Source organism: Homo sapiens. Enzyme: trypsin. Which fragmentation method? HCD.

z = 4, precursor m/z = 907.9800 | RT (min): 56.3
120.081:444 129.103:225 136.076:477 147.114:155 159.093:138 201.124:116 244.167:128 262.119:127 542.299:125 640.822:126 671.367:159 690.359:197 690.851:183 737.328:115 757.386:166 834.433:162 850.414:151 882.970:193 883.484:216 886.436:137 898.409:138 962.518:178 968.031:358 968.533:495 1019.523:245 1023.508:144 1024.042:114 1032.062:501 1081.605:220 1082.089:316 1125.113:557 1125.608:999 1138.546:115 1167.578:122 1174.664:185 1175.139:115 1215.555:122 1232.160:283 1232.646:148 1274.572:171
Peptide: SDGIKGLYQGFNVSVQGIIIYRAAYFGIYDTAK selected as M+1
How sure: 85%
Other possibilities: SDGIKGLYQGFNVSVQ(deam)GIIIYRAAYFGIYDTAK (confidence 5%)
Mods: none
Formula: C169H255N41O48
Calculated monoisotopic mass: 3626.8773 Da
Cleavages seen: 11 of 32
Protein: ADP/ATP translocase 2 (SLC25A5, P05141)
Observed mass: 3627.891 Da (M+1 peak)
Residues whose order the peaks leave open: S1-L7, F11-N12, G17-I18, I19-A32
Ions assigned, assuming the first: y1 (147.114), y15++ (882.970), y17++ (968.031), y18++ (1032.062), y19++ (1081.605), y20++ (1125.113), y21++ (1174.664), b7 (671.367), b8 (834.433), b9 (962.518), b10 (1019.523), b12++ (640.822), b13++ (690.359), y1-H2O (129.103), y2-NH3 (201.124), b23-NH3++ (1232.160), int FN (262.119), immonium F (120.081), immonium Y (136.076), y17++ M+1 (968.533), y20++ M+1 (1125.608)